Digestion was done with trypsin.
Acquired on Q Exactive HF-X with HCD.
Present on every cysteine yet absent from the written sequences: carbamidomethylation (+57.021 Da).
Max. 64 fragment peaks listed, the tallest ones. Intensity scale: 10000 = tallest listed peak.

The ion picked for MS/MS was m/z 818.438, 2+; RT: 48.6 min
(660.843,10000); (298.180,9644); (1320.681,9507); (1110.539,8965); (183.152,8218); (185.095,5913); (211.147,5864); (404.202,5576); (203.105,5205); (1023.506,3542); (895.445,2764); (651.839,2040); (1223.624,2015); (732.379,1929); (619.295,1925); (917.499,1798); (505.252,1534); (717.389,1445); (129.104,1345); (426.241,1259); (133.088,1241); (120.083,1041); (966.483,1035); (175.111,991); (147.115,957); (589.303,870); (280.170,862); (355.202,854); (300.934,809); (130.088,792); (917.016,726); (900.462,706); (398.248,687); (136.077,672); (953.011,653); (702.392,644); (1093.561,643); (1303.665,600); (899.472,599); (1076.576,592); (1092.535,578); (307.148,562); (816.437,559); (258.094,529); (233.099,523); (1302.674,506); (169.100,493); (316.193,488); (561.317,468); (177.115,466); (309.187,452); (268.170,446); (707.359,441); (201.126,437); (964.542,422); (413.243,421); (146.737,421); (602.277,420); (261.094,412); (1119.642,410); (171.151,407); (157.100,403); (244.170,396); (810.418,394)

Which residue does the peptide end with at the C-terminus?
That is lysine (K).

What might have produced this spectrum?
TTIPLSGAYLNTPCK (firm)

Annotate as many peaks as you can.
147.115 y1 | 307.148 y2 | 404.202 y3 | 505.252 y4 | 619.295 y5 | 732.379 y6 | 895.445 y7 | 966.483 y8 | 1023.506 y9 | 1110.539 y10 | 1223.624 y11 | 1320.681 y12 | 660.843 y12++ | 717.389 y13++ | 203.105 b2 | 316.193 b3 | 413.243 b4 | 129.104 y1-H2O | 130.088 y1-NH3 | 1092.535 y10-H2O | 1302.674 y12-H2O | 651.839 y12-H2O++ | 185.095 b2-H2O | 298.180 b3-H2O | 175.111 a2 | 183.152 int. IP-CO | 201.126 int. LS | 211.147 int. IP | 258.094 int. PC | 355.202 int. PLSG | 426.241 int. LNTP | 589.303 int. PLSGAY | 136.077 Y immonium

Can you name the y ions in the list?
y1, y2, y3, y4, y5, y6, y7, y8, y9, y10, y11, y12 and y13.